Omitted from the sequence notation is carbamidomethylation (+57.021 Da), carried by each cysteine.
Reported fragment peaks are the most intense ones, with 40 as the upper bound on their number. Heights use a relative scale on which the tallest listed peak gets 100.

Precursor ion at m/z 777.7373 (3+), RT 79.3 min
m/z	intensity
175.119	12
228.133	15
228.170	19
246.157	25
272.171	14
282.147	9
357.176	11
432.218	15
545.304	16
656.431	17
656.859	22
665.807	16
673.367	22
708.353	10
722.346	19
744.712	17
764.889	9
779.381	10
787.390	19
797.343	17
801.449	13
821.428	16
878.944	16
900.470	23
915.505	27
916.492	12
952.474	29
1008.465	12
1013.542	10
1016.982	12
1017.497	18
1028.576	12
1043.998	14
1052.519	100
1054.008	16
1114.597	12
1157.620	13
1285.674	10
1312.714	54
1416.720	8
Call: VKAEFDLNEQEINKQLGEAR, confident
Molecular formula: C100H163N29O35
Share of listed intensity explained: 58%
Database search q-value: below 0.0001
Source protein: Spermatogenesis-associated protein 20-like TRX domain-containing protein (BATR1942_18470, A0ABM5M3A2)
Position in protein: 378-397
Protein's organism: Bacillus atrophaeus
Residues whose order the peaks leave open: N8-E9, G17-E18
Labelled peaks:
| m/z | ion |
|---|---|
| 175.12 | y1 |
| 246.16 | y2 |
| 432.22 | y4 |
| 545.30 | y5 |
| 673.37 | y6 |
| 801.45 | y7 |
| 915.51 | y8 |
| 1028.58 | y9 |
| 1157.62 | y10 |
| 1285.67 | y11 |
| 764.89 | y13(2+) |
| 821.43 | y14(2+) |
| 878.94 | y15(2+) |
| 952.47 | y16(2+) |
| 1016.98 | y17(2+) |
| 1052.52 | y18(2+) |
| 744.71 | y19(3+) |
| 228.17 | b2 |
| 1416.72 | b12 |
| 1044.00 | y18-NH3(2+) |
| 228.13 | internal LN |
| 357.18 | internal LNE |

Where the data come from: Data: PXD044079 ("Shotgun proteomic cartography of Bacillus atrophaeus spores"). Origin (species): Bacillus atrophaeus ATCC 9372. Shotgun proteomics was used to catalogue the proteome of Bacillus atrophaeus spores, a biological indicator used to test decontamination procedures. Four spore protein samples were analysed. The sample: strain: ATCC 9372; material: spores; extract: SDS-PAGE single band, trypsin digest. Protein digestion was performed with trypsin. The data come from Q Exactive HF.